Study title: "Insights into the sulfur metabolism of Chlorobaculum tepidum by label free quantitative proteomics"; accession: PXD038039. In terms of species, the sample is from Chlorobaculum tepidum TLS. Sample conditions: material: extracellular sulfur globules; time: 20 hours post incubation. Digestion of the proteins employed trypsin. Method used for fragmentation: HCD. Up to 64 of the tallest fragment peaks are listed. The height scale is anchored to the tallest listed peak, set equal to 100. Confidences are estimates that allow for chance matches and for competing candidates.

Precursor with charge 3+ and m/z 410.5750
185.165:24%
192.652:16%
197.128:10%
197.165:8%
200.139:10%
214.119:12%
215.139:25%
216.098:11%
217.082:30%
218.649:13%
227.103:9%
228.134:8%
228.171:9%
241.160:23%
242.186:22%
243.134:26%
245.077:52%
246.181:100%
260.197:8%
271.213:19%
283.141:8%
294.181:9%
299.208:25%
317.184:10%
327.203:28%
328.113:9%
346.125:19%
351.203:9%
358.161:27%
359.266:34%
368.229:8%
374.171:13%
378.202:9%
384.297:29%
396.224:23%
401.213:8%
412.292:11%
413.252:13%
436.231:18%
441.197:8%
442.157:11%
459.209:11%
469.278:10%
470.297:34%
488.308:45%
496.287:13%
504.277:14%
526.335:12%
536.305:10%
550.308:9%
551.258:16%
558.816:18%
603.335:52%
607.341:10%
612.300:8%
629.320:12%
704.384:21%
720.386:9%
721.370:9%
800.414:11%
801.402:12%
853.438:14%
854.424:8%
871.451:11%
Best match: LKGINTDELVK (confidence 99%)
Monoisotopic mass: 1228.7027 Da; Matched intensity: 67%; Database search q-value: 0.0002; Protein: Outer membrane lipoprotein Blc (CT1096, Q8KDF4); Residues: 147-157; Species: Chlorobaculum tepidum
Assignments: 246.18 (y2) | 359.27 (y3) | 488.31 (y4) | 603.34 (y5) | 704.38 (y6) | 558.82 (y10++) | 242.19 (b2) | 299.21 (b3) | 412.29 (b4) | 526.34 (b5) | 871.45 (b8) | 436.23 (b8++) | 228.17 (y2-H2O) | 470.30 (y4-H2O) | 800.41 (y7-H2O) | 801.40 (y7-NH3) | 550.31 (y10-NH3++) | 853.44 (b8-H2O) | 854.42 (b8-NH3) | 271.21 (a3) | 384.30 (a4) | 200.14 (internal-IN-CO) | 215.14 (internal-EL-CO) | 216.10 (internal-NT) | 217.08 (internal-TD) | 228.13 (internal-IN) | 243.13 (internal-EL) | 245.08 (internal-DE) | 328.11 (internal-TDE-H2O) | 346.13 (internal-TDE) | 358.16 (internal-DEL) | 413.25 (internal-KGIN) | 459.21 (internal-TDEL)